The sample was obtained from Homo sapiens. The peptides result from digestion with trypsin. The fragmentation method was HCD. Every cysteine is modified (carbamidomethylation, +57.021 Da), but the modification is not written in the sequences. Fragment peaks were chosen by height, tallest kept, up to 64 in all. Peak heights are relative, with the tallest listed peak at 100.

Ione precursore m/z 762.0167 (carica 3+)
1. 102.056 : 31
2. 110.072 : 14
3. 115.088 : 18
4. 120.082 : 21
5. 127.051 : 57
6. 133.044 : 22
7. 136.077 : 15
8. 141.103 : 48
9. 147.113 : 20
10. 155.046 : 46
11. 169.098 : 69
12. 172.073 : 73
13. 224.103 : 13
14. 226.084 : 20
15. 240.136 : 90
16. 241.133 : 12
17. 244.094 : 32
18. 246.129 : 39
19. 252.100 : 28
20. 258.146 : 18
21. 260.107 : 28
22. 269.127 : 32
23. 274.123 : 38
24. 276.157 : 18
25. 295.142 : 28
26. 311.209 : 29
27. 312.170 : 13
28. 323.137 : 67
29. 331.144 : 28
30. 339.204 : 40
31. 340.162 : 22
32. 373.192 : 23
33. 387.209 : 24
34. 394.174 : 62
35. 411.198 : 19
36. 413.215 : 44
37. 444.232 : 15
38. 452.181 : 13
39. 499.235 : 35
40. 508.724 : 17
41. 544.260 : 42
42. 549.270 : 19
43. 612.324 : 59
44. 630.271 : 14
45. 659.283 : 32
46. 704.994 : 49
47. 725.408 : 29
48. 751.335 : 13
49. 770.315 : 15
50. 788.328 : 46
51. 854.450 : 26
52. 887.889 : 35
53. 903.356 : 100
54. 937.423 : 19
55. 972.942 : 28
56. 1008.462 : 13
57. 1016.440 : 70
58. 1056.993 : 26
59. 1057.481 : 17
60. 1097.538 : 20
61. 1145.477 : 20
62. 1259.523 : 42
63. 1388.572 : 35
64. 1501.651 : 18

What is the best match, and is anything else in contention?
GNPAAVCLLENELDEDMHQ[Deamidated]K
ID confidence: firm

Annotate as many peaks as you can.
147.113 [y1]; 276.157 [y2]; 413.215 [y3]; 544.260 [y4]; 659.283 [y5]; 788.328 [y6]; 903.356 [y7]; 452.181 [y7(2+)]; 1016.440 [y8]; 508.724 [y8(2+)]; 1145.477 [y9]; 1259.523 [y10]; 630.271 [y10(2+)]; 1388.572 [y11]; 1501.651 [y12]; 751.335 [y12(2+)]; 887.889 [y14(2+)]; 937.423 [y15(2+)]; 972.942 [y16(2+)]; 1008.462 [y17(2+)]; 1056.993 [y18(2+)]; 704.994 [y18(3+)]; 172.073 [b2]; 269.127 [b3]; 340.162 [b4]; 411.198 [b5]; 258.146 [y2-18]; 770.315 [y6-18]; 155.046 [b2-17]; 252.100 [b3-17]; 323.137 [b4-17]; 394.174 [b5-17]; 241.133 [a3]; 312.170 [a4]; 141.103 [internal-PA-28]; 169.098 [internal-PA]; 226.084 [internal-EN-18]; 240.136 [internal-PAA]; 244.094 [internal-EN]; 246.129 [internal-CL-28]; 260.107 [internal-VC]; 274.123 [internal-CL]; 331.144 [internal-AVC]; 339.204 [internal-PAAV]; 373.192 [internal-VCL]; 387.209 [internal-CLL]; 444.232 [internal-AVCL]; 499.235 [internal-PAAVC]; 612.324 [internal-PAAVCL]; 102.056 [immonium E]; 110.072 [immonium H]; 133.044 [immonium C(cam)]